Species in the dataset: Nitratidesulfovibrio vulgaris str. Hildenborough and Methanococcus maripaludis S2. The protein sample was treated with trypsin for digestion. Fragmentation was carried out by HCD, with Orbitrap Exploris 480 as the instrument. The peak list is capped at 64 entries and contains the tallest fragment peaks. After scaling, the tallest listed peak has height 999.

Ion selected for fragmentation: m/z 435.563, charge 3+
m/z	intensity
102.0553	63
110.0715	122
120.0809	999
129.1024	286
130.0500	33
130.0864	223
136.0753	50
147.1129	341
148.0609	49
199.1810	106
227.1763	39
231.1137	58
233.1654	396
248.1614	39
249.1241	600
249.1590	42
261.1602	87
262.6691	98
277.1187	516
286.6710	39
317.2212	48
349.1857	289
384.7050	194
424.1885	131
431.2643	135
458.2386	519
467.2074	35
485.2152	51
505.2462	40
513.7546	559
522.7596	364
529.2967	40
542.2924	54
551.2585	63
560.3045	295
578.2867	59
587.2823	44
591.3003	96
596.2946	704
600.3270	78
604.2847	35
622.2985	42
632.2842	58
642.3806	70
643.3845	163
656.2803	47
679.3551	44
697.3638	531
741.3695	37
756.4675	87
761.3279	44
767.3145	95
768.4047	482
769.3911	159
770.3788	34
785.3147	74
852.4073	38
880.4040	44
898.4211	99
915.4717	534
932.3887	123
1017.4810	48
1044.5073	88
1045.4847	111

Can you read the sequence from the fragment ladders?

The precursor ion at m/z 435.563 carries charge 3+, so its neutral mass is 1303.667 Da.

From a start of water plus a proton (19.018), the y ions read from the C-terminal end:
y1 147.1129: +128.0951 = K
y3 317.2212: +170.1083 = a gap that may be A + V, or G + L/I (this step gives no order)
y4 431.2643: +114.0431 = N
y5 560.3045: +129.0402 = E
y6 697.3638: +137.0593 = H
y7 768.4047: +71.0409 = A
y8 915.4717: +147.0670 = F
y9 1044.5073: +129.0356 = E
Gap from the last y ion to MH+: 260.17 = a gap that may be F + L/I (this step gives no order)

b ladder from the N-terminus, baseline proton = 1.007:
b2 261.1602: +260.1529 = a gap that may be F + L/I (this step gives no order)
b ion 1045.4847: +784.3245 = unidentified residues
Remaining mass between the last b ion and MH+ - H2O: 241.18 = a gap that may be K + L/I (this step gives no order)

Joining the ladders at b 1045.4847 and y 317.2212: 57.02 = G
Joining the ladders at b 1045.4847 and y 147.1129: 113.08 = L/I

From these steps alone: [gap 260.1529]EFAHENGLK. I and L are not distinguished.

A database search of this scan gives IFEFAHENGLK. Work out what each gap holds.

Gap 260.1529 -> IF (260.152)
Peptide mass: 1303.656 Da (calculated).

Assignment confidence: confident, 99%
Fragment annotation:
ion	m/z
imm(F)	120.0809
y10++	596.2946
int. FE-CO	249.1241
y9-H2O++	513.7546
y8	915.4717
y6	697.3638
y8++	458.2386
int. FE	277.1187
y7	768.4047
a2	233.1654
y9++	522.7596
y1	147.1129
y5	560.3045
y6++	349.1857
y1-H2O	129.1024
y1-NH3	130.0864
y7++	384.7050
y4	431.2643
int. FEF	424.1885
imm(H)	110.0715
b9	1045.4847
y9	1044.5073
b2	261.1602
imm(E)	102.0553
y5-H2O	542.2924
int. EFAH	485.2152
y3	317.2212
a9	1017.4810
y6-H2O	679.3551